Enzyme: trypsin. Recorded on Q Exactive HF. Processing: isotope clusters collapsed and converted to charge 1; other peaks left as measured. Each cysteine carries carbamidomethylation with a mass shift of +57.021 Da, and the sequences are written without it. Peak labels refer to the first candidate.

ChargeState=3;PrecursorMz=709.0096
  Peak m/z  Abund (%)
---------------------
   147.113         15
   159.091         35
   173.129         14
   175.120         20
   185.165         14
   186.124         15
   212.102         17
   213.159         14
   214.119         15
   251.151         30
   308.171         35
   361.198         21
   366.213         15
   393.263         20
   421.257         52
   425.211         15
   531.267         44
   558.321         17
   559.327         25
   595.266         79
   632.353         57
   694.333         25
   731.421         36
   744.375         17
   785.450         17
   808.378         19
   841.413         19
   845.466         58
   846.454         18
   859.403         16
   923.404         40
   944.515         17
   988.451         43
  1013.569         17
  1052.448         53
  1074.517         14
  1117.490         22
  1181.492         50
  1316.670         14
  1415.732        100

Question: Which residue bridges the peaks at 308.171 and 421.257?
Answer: Gap 113.086: leucine or isoleucine (L/I), residue mass 113.084.

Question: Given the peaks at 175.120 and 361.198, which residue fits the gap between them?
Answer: Difference 186.078, in line with tryptophan (W) (residue mass 186.079).

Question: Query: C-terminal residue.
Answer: Arginine (R).

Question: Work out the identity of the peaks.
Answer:
y1 175.120
y2 361.198
y4 595.266
y5 694.333
y6 808.378
y7 923.404
y8 1052.448
y9 1181.492
b2 251.151
b3 308.171
b4 421.257
b6 632.353
b7 731.421
b7^2+ 366.213
b8 845.466
y4-CH4SO 531.267
y6-CH4SO 744.375
y7-CH4SO 859.403
y8-CH4SO 988.451
y9-CH4SO 1117.490
a4 393.263
internal NV-CO 186.124
internal PN 212.102
internal NV 214.119
imm W 159.091

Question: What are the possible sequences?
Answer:
  LHGIPNVNVEEDNVSM[Oxidation]WR, 99%

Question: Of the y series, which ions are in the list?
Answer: y1, y2, y4, y5, y6, y7, y8 and y9.

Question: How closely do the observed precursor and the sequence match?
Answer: Calculation gives m/z 709.0092, hence an error of +0.5 ppm.

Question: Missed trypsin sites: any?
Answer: The peptide contains none.

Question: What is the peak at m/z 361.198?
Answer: m/z: 361.198 | Ion: y2 | Description: the last 2 residues (WR), charge 1+